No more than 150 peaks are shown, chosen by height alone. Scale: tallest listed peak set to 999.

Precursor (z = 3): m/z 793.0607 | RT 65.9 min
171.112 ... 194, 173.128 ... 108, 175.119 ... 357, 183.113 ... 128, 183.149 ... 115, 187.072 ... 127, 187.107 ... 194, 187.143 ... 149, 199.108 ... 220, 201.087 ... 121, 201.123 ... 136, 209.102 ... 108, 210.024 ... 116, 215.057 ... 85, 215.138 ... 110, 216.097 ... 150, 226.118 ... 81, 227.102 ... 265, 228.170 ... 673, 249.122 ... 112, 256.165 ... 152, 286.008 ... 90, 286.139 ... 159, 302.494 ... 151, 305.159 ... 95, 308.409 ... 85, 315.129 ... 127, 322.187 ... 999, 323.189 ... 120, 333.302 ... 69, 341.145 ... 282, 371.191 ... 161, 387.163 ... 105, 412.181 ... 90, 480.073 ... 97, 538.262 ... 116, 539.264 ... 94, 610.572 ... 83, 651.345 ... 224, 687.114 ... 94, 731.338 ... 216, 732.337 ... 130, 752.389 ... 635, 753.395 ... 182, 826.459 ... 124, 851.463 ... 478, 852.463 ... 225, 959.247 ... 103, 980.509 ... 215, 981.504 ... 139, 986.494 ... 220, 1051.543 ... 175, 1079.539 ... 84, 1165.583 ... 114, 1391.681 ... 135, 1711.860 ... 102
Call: [+57.0215]-VVDKIDVC[+57.0215]PENAEVTLTDFR 0.70
Neutral mass: 2376.160 Da
Annotation: internal-VT-CO = 173.128, y1 = 175.119, internal-VT-H2O = 183.113, internal-TL-CO = 187.143, internal-PE-CO = 199.108, internal-AE = 201.087, internal-VT = 201.123, internal-TL = 215.138, internal-PE = 227.102, a2 = 228.170, b2 = 256.165, y2-NH3 = 305.159, internal-ENA = 315.129, y2 = 322.187, y2 13C = 323.189, internal-PEN = 341.145, b3 = 371.191, internal-PENA = 412.181, y4 = 538.262, y5 = 651.345, y6 = 752.389, y6 13C = 753.395, b7 = 826.459, y7 = 851.463, y7 13C = 852.463, y8 = 980.509, y8 13C = 981.504, b8 = 986.494, y9 = 1051.543, y10 = 1165.583, y12 = 1391.681

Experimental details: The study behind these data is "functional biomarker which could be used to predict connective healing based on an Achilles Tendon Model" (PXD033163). The analysed material came from Homo sapiens. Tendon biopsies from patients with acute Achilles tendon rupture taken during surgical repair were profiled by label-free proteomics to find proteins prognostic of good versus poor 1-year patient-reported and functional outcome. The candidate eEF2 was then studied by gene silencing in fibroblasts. Digestion was done with trypsin. Spectra were acquired by HCD fragmentation.